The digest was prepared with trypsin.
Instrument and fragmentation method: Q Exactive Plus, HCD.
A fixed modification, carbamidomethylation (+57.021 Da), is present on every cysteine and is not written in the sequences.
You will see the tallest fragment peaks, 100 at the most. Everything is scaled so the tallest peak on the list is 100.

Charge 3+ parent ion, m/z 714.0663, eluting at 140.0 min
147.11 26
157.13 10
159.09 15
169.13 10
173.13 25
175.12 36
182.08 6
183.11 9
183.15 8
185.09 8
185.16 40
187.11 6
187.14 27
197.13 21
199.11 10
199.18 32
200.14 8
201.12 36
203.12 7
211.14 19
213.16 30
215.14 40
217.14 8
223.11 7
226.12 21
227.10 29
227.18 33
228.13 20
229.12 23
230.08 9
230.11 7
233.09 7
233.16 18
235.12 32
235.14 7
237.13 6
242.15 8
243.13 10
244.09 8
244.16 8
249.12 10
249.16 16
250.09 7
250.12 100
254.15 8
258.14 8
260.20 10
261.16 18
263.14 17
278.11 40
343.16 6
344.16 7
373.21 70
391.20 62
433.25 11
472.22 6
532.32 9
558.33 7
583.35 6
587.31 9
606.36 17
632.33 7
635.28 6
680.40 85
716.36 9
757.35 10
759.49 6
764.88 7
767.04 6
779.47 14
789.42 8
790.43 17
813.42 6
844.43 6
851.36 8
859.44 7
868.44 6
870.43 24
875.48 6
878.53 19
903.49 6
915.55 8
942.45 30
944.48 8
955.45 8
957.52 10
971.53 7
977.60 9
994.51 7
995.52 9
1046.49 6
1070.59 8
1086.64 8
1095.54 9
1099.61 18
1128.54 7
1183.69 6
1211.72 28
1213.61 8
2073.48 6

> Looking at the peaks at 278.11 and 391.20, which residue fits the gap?
A difference of 113.09 is observed; it matches leucine or isoleucine (L/I), residue mass 113.08.

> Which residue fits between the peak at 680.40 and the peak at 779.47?
The gap equals 99.07 and corresponds to valine (V), which has a residue mass of 99.07.

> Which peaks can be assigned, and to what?
250.12 a2, 680.40 y6, 373.21 y3, 391.20 b3, 278.11 b2, 1211.72 y11, 147.11 y1, 878.53 y8, 606.36 y11++, 779.47 y7, 433.25 internal PHVV, 532.32 internal PHVVV, 977.60 y9, 258.14 y2-H2O, 1070.59 prec++, 235.14 y4-NH3++, 187.11 y3++, 875.48 y15++, 583.35 y5

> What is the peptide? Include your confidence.
NYLLVYYPHVVVPPLPEK, probability 0.99

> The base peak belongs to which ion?
The peak at m/z 250.12 is a2: the first 2 residues (NY), charge 1+, minus CO.

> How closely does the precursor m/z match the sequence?
Expected m/z 714.0662; deviation +0.1 ppm.

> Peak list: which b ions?
b2 and b3.